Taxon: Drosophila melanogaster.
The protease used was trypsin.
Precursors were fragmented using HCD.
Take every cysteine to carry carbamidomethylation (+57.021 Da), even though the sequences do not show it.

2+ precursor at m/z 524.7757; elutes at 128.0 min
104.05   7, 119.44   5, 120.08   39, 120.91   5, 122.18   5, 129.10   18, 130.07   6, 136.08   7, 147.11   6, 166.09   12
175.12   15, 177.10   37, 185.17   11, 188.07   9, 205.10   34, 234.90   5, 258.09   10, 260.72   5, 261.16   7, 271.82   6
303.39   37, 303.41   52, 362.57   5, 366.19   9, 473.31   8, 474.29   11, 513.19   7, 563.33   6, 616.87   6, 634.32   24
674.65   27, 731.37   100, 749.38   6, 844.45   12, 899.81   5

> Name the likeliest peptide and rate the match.
#1 GFLPCWIR (prob. 0.99)

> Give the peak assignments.
- 175.12: y(1)
- 474.29: y(3)
- 634.32: y(4)
- 731.37: y(5)
- 366.19: y(5)++
- 844.45: y(6)
- 205.10: b(2)
- 177.10: a(2)
- 258.09: int(PC)
- 120.08: Imm-F

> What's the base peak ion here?
Assignment for m/z 731.37: y(5), i.e. the last 5 residues (PCWIR), charge 1+.

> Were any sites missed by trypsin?
No missed sites.

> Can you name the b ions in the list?
b2.

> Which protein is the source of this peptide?
RH64870p (Ucp4A, Q9VX14), residues 309 to 316.